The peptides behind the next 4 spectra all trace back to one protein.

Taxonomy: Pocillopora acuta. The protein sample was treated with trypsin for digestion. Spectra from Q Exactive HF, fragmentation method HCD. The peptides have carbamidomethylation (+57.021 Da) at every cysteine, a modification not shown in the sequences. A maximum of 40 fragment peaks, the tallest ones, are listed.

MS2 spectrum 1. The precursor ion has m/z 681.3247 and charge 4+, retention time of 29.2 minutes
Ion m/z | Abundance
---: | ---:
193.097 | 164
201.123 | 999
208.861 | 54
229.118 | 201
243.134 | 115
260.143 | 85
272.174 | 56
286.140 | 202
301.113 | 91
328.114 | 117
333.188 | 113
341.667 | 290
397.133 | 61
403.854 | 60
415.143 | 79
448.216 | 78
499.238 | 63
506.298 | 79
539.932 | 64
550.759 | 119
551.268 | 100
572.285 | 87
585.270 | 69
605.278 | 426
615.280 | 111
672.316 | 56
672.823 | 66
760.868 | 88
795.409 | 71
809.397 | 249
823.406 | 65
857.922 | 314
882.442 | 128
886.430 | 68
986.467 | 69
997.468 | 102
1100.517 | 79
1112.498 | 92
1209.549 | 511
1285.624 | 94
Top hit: DIGYNGEMKPPPTLPDDSLPHDASR [0.99]
Identified fragments: a2 = 201.123, y11 = 1209.549, y11++ = 605.278, y16++ = 857.922, y6++ = 341.667, y15++ = 809.397, b3 = 286.140, b2 = 229.118, y8 = 882.442, internal PDD = 328.114, y3 = 333.188, y9 = 997.468, y10 = 1112.498, internal NGE = 301.113, y14++ = 760.868, y16+++ = 572.285, internal MK = 260.143, internal PPPTL = 506.298, internal PDDS = 415.143, y4 = 448.216, y7 = 795.409, y5 = 585.270, y15+++ = 539.932, y9++ = 499.238, y11+++ = 403.854

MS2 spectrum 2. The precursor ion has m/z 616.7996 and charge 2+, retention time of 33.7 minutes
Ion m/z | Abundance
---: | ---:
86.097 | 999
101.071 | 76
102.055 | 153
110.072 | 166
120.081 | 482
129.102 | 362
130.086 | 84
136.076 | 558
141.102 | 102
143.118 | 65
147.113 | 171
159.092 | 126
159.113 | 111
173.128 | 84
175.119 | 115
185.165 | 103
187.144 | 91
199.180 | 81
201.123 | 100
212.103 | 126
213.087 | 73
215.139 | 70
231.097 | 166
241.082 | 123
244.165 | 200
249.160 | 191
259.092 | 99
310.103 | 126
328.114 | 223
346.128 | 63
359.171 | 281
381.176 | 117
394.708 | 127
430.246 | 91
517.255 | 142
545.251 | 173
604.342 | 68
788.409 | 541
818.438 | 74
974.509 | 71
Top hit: EESVPNFWPK [0.99]
Identified fragments: y6 = 788.409, F immonium = 120.081, y1-H2O = 129.102, internal PNF = 359.171, b3-H2O = 328.114, y2 = 244.165, internal PNFW = 545.251, y1 = 147.113, a2 = 231.097, a1 = 102.055, y6++ = 394.708, W immonium = 159.092, b2-H2O = 241.082, b2 = 259.092, y3 = 430.246, y1-NH3 = 130.086, y8 = 974.509, b3 = 346.128

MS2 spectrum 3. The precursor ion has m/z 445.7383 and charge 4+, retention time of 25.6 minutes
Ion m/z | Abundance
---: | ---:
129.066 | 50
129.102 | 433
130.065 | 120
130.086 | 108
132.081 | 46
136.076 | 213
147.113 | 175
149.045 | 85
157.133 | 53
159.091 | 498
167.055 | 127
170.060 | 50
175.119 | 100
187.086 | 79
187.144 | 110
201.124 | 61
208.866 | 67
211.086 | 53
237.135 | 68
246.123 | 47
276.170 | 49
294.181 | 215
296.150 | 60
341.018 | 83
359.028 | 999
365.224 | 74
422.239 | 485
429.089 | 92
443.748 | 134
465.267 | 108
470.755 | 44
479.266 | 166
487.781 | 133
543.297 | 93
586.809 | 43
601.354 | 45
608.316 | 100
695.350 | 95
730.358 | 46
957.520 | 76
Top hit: KVHVHLDGAQSWGAFK [0.99]
Identified fragments: W immonium = 159.091, y4 = 422.239, y1-H2O = 129.102, y2 = 294.181, y1 = 147.113, b9++ = 479.266, b8++ = 443.748, y1-NH3 = 130.086, y5 = 608.316, y6 = 695.350, b10++ = 543.297, b9 = 957.520, b3 = 365.224, internal VH = 237.135, b5+++ = 201.124, y5-NH3++ = 296.150, internal GA = 129.066, y2-H2O = 276.170, b5 = 601.354, b9-NH3++ = 470.755, b11++ = 586.809

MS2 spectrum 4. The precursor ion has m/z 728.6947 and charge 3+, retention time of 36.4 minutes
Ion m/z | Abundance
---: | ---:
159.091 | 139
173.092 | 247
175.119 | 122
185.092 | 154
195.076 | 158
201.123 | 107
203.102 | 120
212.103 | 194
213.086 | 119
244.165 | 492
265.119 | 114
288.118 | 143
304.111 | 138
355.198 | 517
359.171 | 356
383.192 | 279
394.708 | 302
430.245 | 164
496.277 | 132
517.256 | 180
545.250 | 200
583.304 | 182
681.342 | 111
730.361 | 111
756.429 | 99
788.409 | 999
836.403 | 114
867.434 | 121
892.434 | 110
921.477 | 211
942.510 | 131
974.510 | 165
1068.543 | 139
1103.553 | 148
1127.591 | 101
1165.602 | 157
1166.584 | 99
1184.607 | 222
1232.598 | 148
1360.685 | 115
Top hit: ETGILYM[Oxidation]KEESVPNFWPK [0.99]
Identified fragments: y6 = 788.409, y2 = 244.165, internal PNF = 359.171, y6++ = 394.708, b4-H2O = 383.192, internal PNFW = 545.250, internal PN = 212.103, y8 = 974.510, y3 = 430.245, y10 = 1232.598, y9 = 1103.553, b3 = 288.118, W immonium = 159.091, b5-H2O = 496.277, a2 = 203.102, b2-H2O = 213.086, y11 = 1360.685, y14++ = 892.434

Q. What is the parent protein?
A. Aminotransferase class V domain-containing protein (PMEA_00034524, A0AAU9Y284, Pocillopora meandrina).

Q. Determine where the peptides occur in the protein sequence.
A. KVHVHLDGAQSWGAFK (241-256), ETGILYMKEESVPNFWPK (280-297), EESVPNFWPK (288-297), DIGYNGEMKPPPTLPDDSLPHDASR (298-322).

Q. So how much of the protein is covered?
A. They cover 12% of the protein, 59 of its 477 residues.